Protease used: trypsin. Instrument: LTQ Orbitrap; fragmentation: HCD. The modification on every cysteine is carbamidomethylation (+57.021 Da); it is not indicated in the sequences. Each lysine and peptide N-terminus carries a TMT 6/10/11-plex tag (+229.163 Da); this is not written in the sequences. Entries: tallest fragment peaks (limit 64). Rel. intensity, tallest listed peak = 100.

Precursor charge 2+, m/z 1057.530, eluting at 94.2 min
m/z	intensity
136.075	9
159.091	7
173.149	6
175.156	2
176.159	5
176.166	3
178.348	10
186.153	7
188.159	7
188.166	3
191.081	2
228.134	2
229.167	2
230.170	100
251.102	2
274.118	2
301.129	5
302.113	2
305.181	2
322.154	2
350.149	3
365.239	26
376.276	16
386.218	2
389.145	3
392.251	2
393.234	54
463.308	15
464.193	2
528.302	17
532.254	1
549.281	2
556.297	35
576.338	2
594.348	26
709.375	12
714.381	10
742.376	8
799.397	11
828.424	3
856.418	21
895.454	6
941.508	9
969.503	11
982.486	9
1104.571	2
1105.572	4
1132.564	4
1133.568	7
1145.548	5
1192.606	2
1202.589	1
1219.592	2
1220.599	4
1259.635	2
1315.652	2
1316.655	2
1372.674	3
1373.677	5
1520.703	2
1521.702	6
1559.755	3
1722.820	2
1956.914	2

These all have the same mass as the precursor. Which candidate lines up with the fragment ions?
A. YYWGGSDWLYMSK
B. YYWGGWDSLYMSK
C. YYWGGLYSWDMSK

Candidate C. Totals of matched b and y ions: 11 for A, 11 for B and 18 for C.

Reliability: fairly confident
What each peak is:
136.075 imm Y
159.091 imm W
228.134 internal GGL
230.170 tag ion
251.102 internal YS
274.118 internal SW
301.129 internal WGG
302.113 internal WD
322.154 internal YW-CO
350.149 internal YW
365.239 a1
376.276 y1
389.145 internal SWD
393.234 b1
463.308 y2
464.193 internal YWGG
528.302 a2
556.297 b2
576.338 y3-H2O
594.348 y3
709.375 y4
714.381 a3
742.376 b3
799.397 b4
828.424 a5
856.418 b5
895.454 y5
941.508 a6
969.503 b6
982.486 y6
1104.571 a7
1132.564 b7
1145.548 y7
1219.592 b8
1315.652 y9
1316.655 y9 iso1
1372.674 y10
1373.677 y10 iso1
1520.703 b10